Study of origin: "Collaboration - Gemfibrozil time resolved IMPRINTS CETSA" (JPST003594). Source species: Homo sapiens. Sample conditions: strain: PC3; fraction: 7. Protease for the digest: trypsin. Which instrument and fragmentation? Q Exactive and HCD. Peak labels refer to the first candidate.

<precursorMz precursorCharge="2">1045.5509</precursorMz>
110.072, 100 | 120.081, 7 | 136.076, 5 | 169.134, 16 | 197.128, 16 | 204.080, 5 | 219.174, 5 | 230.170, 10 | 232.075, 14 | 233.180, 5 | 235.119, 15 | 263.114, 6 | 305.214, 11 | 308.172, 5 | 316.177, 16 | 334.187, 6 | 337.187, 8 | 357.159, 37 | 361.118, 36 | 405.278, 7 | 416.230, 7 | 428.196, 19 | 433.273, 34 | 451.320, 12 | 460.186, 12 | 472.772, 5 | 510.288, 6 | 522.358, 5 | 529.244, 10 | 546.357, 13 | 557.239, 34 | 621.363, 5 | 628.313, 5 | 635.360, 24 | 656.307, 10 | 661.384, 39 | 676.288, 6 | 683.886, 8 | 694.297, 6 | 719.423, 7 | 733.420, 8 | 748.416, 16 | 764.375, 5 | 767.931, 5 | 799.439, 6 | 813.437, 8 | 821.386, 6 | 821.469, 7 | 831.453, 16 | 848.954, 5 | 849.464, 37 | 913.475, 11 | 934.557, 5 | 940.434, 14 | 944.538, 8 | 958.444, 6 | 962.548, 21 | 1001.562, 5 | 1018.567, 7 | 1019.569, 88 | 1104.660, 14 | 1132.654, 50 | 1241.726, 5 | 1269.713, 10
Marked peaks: 821.386 y(7); 958.444 y(8); 433.273 b(1); 546.357 b(2); 661.384 b(3); 748.416 b(4); 849.464 b(5); 962.548 b(6); 1019.569 b(7); 1132.654 b(8); 1269.713 b(9); 635.360 b(9)++; 683.886 b(10)++; 733.420 b(11)++; 813.437 b(12)++; 848.954 b(13)++; 913.475 b(14)++; 940.434 y(8)-H2O; 831.453 b(5)-H2O; 944.538 b(6)-H2O; 1001.562 b(7)-H2O; 405.278 a(1); 821.469 a(5); 934.557 a(6); 1104.660 a(8); 169.134 PV-CO internal; 197.128 PV internal; 204.080 C[+57.0215]A-CO internal; 232.075 C[+57.0215]A internal; 235.119 HP internal; 308.172 GIH internal; 334.187 HPV internal; 357.159 PVC[+57.0215] internal; 361.118 C[+57.0215]AE internal; 428.196 PVC[+57.0215]A internal; 460.186 VC[+57.0215]AE internal; 557.239 PVC[+57.0215]AE internal; 656.307 PVC[+57.0215]AEV internal; 110.072 imm H; 120.081 imm F; 305.214 cleaved tag
Candidate sequences:
1. [+304.2071]-QLDSTIGIHPVC[+57.0215]AEVF, 99%
Molecular formula: C87[13C]7H149N21[15N]2O28S
Calculated monoisotopic mass: 2089.0839 Da
Protein: Thioredoxin reductase 1, cytoplasmic (TXNRD1, Q16881)
Residues: 614-629
Taxon: Homo sapiens
Measured neutral mass: 2089.087 Da
Cleavage: one end was not made by the enzyme